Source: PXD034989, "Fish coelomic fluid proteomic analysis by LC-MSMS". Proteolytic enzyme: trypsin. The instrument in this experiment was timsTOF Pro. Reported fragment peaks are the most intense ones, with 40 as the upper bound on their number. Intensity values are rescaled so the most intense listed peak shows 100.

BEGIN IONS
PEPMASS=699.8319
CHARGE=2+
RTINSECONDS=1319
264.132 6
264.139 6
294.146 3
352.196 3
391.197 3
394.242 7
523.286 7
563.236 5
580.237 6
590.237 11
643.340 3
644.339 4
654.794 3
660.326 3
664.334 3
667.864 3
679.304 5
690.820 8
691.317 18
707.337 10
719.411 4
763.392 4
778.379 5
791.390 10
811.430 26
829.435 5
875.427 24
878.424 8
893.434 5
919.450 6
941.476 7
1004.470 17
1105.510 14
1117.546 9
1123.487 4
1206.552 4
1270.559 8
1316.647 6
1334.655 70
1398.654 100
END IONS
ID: KFDDSVVQADM(+15.99)K - secure, 99%
Mods: oxidation on M11
Molecular formula: C59H95N15O22S
Calculated monoisotopic mass: 1397.6497 Da
Precursor error: -0.3 ppm
Matched intensity: 51%
Bonds covered: 8 of 11
Observed mass: 1397.649 Da
Explained peaks: 294.146 [y2], 391.197 [b3], 643.340 [y6-CH4SO], 690.820 [p-H2O++], 691.317 [p-NH3++], 707.337 [y6], 763.392 [a7], 791.390 [b7], 829.435 [y8-CH4SO], 875.427 [y8-H2O], 893.434 [y8], 919.450 [b8], 1105.510 [b10], 1123.487 [y10], 1206.552 [y11-CH4SO], 1270.559 [y11], 1398.654 [p]